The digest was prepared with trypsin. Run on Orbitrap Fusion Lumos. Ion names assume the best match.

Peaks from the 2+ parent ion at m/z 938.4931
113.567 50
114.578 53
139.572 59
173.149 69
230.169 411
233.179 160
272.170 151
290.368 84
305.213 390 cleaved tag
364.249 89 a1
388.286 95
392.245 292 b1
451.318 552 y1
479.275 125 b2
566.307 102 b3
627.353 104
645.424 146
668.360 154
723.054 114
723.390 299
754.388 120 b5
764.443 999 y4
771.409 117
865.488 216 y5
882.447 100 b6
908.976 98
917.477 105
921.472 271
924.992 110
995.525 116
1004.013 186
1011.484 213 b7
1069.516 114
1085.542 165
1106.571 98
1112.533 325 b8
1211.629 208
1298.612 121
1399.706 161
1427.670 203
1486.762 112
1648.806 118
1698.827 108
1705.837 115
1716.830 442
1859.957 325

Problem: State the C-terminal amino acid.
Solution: Residue: lysine (K).

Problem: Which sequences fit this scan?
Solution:
  [TMTpro]-SSSTSQETPSEK[TMTpro] | very high, 99%